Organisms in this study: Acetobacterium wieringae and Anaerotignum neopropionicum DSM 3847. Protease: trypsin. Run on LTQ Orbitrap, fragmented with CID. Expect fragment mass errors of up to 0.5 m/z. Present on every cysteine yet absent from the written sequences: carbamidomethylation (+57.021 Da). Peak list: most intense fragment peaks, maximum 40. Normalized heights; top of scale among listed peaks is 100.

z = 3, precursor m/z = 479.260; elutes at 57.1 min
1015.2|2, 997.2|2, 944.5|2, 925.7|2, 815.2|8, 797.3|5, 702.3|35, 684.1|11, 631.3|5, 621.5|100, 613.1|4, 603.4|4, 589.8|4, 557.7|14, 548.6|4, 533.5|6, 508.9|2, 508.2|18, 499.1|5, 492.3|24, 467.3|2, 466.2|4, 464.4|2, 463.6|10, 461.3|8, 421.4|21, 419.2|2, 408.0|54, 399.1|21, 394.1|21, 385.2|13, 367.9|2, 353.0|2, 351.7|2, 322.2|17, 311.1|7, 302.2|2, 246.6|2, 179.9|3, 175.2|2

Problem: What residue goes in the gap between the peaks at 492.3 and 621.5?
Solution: Gap of 129.2 observed, consistent with residue mass 129.0 for glutamate (E).

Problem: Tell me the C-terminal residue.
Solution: It is arginine (R).

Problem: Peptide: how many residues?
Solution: Residues: 12.

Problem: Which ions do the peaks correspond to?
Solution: y1 = 175.2; y5(2+) = 311.1; y2 = 322.2; b6(2+) = 351.7; y7-18(2+) = 394.1; b7-18(2+) = 399.1; b7(2+) = 408.0; y3 = 421.4; b8-18(2+) = 463.6; b4-18 = 466.2; y4 = 492.3; b9(2+) = 508.2; y9(2+) = 533.5; b10(2+) = 557.7; y10(2+) = 589.8; y5 = 621.5; b5 = 631.3; b6 = 702.3; b7-18 = 797.3; b7 = 815.2; b8 = 944.5

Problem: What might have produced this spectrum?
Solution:
1. EQLLM(+15.99)AIEAVFR: 0.99